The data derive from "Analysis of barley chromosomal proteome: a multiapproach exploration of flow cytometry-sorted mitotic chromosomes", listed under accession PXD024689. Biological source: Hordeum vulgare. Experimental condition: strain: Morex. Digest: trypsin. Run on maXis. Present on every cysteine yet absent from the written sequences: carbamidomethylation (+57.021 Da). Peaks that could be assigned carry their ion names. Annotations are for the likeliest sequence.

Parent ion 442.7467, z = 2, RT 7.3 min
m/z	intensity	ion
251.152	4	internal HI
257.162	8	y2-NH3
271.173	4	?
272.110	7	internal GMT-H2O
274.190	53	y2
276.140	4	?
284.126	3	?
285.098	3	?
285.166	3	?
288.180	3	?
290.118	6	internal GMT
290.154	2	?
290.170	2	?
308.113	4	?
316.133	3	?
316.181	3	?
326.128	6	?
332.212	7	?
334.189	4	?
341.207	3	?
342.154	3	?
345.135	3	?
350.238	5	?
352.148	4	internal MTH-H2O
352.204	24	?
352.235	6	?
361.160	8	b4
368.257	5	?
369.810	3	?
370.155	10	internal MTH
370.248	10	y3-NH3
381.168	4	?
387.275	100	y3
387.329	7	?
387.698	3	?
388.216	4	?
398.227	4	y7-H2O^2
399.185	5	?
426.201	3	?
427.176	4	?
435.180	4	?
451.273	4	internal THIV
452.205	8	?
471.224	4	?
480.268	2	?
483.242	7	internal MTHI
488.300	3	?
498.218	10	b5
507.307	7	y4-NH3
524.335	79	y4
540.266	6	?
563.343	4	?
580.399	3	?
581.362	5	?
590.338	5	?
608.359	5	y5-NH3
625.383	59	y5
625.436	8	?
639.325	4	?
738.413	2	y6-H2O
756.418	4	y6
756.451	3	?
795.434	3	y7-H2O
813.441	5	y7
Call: AGMTHIVR
Confidence: 0.99
Close rivals: nothing close
Precursor error: +10.2 ppm; Backbone bonds with an ion: 6 of 7; Observed mass: 883.479 Da